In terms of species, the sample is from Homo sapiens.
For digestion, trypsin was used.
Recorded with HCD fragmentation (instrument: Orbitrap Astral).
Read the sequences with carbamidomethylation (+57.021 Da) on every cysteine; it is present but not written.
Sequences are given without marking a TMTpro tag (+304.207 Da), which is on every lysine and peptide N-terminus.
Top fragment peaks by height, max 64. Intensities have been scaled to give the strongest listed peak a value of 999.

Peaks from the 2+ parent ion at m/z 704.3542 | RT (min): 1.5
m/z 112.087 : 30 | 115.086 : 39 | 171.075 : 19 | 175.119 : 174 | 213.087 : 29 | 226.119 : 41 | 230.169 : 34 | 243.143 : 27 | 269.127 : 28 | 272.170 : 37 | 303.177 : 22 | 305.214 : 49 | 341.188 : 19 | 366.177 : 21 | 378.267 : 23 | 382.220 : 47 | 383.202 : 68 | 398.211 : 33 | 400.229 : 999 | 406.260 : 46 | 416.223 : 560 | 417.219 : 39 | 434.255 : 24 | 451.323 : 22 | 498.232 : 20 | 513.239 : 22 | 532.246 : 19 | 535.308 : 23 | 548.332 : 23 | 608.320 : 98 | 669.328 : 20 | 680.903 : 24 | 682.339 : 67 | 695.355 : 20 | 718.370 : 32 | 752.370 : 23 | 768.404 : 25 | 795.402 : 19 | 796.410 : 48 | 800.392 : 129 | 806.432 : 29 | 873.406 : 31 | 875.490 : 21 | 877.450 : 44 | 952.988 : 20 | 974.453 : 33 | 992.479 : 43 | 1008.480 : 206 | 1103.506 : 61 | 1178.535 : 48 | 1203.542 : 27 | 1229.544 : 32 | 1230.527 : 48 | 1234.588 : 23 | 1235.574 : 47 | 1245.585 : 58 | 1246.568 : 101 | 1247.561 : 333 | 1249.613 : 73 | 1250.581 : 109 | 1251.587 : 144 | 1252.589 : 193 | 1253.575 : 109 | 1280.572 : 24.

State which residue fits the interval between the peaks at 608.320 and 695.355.
The interval measures 87.035 and matches serine (S), residue mass 87.032.

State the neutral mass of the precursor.
The m/z less the proton mass (1.00728), all multiplied by 2, is 1406.694 Da.

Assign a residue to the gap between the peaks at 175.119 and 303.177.
The gap equals 128.058 and corresponds to glutamine (Q), which has a residue mass of 128.059.

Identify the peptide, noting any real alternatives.
TSDSTPDPQR
How sure: 0.99
Also possible: none in contention

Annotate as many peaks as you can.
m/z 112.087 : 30 [imm. R-NH3] | 115.086 : 39 [?] | 171.075 : 19 [?] | 175.119 : 174 [y1] | 213.087 : 29 [?] | 226.119 : 41 [?] | 230.169 : 34 [?] | 243.143 : 27 [?] | 269.127 : 28 [?] | 272.170 : 37 [?] | 303.177 : 22 [y2] | 305.214 : 49 [whole tag] | 341.188 : 19 [?] | 366.177 : 21 [?] | 378.267 : 23 [a1] | 382.220 : 47 [y3-H2O] | 383.202 : 68 [y3-NH3] | 398.211 : 33 [?] | 400.229 : 999 [y3] | 406.260 : 46 [b1] | 416.223 : 560 [?] | 417.219 : 39 [?] | 434.255 : 24 [?] | 451.323 : 22 [?] | 498.232 : 20 [y4-NH3] | 513.239 : 22 [?] | 532.246 : 19 [?] | 535.308 : 23 [?] | 548.332 : 23 [?] | 608.320 : 98 [b3] | 669.328 : 20 [?] | 680.903 : 24 [?] | 682.339 : 67 [?] | 695.355 : 20 [b4] | 718.370 : 32 [?] | 752.370 : 23 [?] | 768.404 : 25 [?] | 795.402 : 19 [?] | 796.410 : 48 [?] | 800.392 : 129 [y7] | 806.432 : 29 [?] | 873.406 : 31 [?] | 875.490 : 21 [?] | 877.450 : 44 [?] | 952.988 : 20 [?] | 974.453 : 33 [?] | 992.479 : 43 [?] | 1008.480 : 206 [b7] | 1103.506 : 61 [?] | 1178.535 : 48 [?] | 1203.542 : 27 [?] | 1229.544 : 32 [?] | 1230.527 : 48 [?] | 1234.588 : 23 [?] | 1235.574 : 47 [?] | 1245.585 : 58 [?] | 1246.568 : 101 [?] | 1247.561 : 333 [?] | 1249.613 : 73 [?] | 1250.581 : 109 [?] | 1251.587 : 144 [?] | 1252.589 : 193 [?] | 1253.575 : 109 [?] | 1280.572 : 24 [?].